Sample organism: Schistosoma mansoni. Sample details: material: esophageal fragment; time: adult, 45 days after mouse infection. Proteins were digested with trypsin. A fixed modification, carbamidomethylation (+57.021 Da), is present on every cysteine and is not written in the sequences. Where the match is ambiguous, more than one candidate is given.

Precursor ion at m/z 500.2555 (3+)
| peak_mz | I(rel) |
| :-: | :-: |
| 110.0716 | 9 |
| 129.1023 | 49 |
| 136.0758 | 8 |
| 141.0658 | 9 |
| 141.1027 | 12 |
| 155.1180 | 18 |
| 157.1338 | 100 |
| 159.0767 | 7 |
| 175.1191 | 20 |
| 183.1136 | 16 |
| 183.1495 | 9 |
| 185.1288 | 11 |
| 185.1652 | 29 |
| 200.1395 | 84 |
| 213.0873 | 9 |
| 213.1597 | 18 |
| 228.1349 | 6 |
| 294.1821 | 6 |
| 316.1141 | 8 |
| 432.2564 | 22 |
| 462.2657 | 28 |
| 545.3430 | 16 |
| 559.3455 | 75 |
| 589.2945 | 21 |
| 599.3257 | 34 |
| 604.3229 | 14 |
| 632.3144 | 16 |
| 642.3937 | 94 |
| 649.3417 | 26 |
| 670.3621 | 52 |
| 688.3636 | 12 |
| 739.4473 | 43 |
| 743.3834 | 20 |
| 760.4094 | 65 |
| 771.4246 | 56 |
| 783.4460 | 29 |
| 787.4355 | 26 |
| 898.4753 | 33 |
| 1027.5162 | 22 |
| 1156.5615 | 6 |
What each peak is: a2 = 157.1338, y6 = 670.3621, y5 = 599.3257, y8 = 898.4753, y7 = 783.4460, y4 = 462.2657, y9 = 1027.5162, y1 = 175.1191, b2 = 185.1288, Imm-H = 110.0716, y10 = 1156.5615
Ranking:
- AIGTEEDLAHSSIR: 0.99
Elemental formula: C62H103N19O24
Monoisotopic mass: 1497.7423 Da
Matched intensity: 30%
Backbone bonds with an ion: 9 of 13
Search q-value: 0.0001
Organism: Schistosoma mansoni
Residues the ladder does not order: A1-I2, G3-T4, S11-I13